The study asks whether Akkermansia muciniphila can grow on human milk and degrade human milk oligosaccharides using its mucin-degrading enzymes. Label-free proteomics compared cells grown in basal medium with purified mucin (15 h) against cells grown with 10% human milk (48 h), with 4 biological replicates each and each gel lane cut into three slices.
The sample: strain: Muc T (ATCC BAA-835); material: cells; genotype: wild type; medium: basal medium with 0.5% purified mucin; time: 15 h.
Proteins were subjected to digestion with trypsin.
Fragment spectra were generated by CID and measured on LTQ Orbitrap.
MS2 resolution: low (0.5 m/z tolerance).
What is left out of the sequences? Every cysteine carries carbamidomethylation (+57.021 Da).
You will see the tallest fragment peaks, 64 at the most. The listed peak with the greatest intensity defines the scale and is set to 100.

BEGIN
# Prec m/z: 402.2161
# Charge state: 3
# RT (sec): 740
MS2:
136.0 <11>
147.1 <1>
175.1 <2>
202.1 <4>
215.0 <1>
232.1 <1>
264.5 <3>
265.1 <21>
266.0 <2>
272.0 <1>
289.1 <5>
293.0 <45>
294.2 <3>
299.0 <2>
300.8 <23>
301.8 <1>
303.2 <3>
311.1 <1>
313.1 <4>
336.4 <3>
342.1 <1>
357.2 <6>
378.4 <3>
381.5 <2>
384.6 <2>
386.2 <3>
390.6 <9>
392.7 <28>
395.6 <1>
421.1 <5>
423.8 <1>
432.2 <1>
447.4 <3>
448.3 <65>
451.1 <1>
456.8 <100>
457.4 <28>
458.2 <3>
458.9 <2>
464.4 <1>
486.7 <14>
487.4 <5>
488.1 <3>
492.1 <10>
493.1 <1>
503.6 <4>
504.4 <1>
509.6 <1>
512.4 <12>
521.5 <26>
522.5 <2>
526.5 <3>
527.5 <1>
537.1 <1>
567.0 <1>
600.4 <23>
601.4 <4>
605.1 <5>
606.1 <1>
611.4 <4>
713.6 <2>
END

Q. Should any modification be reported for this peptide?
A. Modifications to report: none.

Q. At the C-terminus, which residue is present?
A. Arginine, R.

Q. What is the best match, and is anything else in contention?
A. {"YEQAIPAEKR": "almost certain, 99%"}

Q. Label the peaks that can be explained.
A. 136.0 (Y immonium); 265.1 (a2); 293.0 (b2); 300.8 (y5++); 357.2 (y6++); 392.7 (y7++); 421.1 (b3); 456.8 (y8++); 492.1 (b4); 493.1 (b4 isotope); 512.4 (y9-H2O++); 521.5 (y9++); 600.4 (y5); 601.4 (y5 isotope); 605.1 (b5); 606.1 (b5 isotope)

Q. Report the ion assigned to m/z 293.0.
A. What appears at m/z 293.0 is b2, namely the first 2 residues (YE), charge 1+.

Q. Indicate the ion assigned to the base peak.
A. Peak m/z 456.8 -> y8++: the last 8 residues (QAIPAEKR), charge 2+.